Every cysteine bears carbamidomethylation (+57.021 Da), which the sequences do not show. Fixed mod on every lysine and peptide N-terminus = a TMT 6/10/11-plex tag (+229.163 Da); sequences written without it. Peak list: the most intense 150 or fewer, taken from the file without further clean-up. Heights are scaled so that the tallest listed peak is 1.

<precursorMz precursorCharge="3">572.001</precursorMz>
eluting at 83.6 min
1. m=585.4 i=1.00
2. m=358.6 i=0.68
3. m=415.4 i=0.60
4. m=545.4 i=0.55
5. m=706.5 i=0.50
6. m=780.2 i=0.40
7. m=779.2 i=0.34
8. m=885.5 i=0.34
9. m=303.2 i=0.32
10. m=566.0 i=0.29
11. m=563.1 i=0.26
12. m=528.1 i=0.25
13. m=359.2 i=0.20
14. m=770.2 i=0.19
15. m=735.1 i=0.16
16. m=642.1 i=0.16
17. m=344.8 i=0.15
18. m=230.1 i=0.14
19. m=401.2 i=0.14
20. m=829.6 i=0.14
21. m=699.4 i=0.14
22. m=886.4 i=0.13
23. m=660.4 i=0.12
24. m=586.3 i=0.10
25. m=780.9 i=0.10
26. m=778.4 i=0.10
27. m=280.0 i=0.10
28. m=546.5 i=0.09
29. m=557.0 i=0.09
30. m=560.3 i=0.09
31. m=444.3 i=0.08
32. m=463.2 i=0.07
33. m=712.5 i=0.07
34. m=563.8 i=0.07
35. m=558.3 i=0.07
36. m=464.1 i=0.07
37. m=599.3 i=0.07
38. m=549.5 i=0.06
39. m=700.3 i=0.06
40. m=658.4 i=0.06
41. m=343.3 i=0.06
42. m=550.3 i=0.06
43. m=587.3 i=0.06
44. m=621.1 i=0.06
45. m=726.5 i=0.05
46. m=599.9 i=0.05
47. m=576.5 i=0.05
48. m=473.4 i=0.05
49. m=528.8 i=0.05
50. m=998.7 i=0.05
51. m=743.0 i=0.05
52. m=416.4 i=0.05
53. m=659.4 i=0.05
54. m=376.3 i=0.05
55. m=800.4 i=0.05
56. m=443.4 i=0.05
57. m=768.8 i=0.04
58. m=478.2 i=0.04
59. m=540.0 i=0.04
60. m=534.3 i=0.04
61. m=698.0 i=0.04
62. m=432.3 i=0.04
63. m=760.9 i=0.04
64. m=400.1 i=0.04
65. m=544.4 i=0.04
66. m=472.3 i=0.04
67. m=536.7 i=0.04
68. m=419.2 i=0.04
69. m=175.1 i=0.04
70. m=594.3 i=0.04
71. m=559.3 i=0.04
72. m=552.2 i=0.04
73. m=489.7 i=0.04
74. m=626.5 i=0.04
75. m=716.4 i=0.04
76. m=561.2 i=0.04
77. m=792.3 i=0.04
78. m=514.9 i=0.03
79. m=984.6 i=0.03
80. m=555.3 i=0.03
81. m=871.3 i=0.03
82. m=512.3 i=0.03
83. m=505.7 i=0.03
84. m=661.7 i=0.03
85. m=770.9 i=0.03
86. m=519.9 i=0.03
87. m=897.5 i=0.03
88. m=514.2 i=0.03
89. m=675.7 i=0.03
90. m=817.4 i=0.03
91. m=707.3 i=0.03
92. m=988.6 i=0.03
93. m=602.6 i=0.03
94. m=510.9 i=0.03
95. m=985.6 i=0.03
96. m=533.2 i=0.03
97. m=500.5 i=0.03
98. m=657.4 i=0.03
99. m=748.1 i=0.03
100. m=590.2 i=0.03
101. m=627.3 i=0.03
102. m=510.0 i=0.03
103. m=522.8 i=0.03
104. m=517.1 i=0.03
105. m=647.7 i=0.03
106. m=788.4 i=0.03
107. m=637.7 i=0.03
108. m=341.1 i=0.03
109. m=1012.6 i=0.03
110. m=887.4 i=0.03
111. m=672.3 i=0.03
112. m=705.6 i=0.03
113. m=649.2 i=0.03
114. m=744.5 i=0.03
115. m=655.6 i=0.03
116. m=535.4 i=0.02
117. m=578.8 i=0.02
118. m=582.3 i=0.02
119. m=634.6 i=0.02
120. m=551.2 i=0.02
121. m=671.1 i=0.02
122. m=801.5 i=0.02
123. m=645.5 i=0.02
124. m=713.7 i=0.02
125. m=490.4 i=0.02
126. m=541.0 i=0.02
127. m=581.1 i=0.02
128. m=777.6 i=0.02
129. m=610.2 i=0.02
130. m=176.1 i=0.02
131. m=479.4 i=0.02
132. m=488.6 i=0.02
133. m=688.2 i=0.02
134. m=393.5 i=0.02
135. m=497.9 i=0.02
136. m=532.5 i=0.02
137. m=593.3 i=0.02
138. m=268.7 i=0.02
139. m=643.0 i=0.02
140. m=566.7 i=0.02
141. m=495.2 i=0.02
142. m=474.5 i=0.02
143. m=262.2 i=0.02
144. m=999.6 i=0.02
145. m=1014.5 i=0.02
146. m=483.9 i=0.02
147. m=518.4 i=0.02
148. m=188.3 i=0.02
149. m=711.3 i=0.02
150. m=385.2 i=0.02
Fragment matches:
175.1  y1 +R
303.2  y3 +GA
432.3  y4 +E
545.4  y5 +L
660.4  y6 +D
788.4  y7 +Q
885.5  y8 +P
998.7  y9 +L
358.6  b2(2+) +KE
829.6  b3 +L
415.4  b3(2+)
528.1  b5(2+) +PQ
585.4  b6(2+) +D
642.1  b7(2+) +L
706.5  b8(2+) +E
735.1  b9(2+) +G
566.0  precursor-H2O(3+)
546.5  y5 13C
886.4  y8 13C
999.6  y9 13C
Top candidate: KELPQDLEGAR
Conf.: almost certain
Modifications: only the fixed ones
Share of listed intensity explained: 46%
Backbone bonds with an ion: 9 of 10
Protein's organism: Homo sapiens

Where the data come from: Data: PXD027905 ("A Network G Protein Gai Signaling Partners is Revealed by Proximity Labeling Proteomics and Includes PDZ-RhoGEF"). The specimen is from Homo sapiens. Peptides were generated by digestion with trypsin. MS/MS on Orbitrap Fusion, fragmentation by CID. Fragment tolerance: 0.5 m/z.